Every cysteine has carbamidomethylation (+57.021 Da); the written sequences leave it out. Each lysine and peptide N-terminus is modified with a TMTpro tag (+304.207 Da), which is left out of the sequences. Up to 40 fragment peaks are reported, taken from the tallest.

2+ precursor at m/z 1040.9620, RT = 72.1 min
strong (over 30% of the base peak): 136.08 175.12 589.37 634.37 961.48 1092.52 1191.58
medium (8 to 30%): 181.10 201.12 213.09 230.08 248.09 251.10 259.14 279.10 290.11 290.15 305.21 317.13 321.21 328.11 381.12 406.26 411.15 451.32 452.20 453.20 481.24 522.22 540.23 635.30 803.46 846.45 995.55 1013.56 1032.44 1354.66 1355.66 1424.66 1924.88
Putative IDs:
1) TLDPDDMVYCGVYDN (0.99)
Mods: only the fixed ones | Monoisotopic mass: 2079.9090 Da | Error: +0.2 ppm | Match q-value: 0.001 | From protein: Glycogen debranching enzyme (Agl, F8VPN4) | Position in protein: 1416-1430 | Precursor neutral mass: 2079.909 Da | Termini: one end was not made by the enzyme | Order taken from the database: L2-D3, P4-D5, C10-V12, D14-N15
Assigned peaks:
b3+: 634.37
imm(Y): 136.08
b6+: 961.48
b7+: 1092.52
b8+: 1191.58
int(CGV): 317.13
b1+: 406.26
int(YD-CO): 251.10
int(DPD): 328.11
b9+ M+1: 1355.66
int(YCG): 381.12
y3+: 411.15
cleaved tag: 305.21
parent-NH3++: 1032.44
b9+: 1354.66
y2+: 248.09
int(YD): 279.10
y2-H2O+: 230.08
b5+: 846.45
int(DP): 213.09

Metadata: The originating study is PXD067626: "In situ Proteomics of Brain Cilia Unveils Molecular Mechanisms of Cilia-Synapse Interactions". The sample was obtained from Mus musculus. The digest was prepared with trypsin. Frag. method: HCD.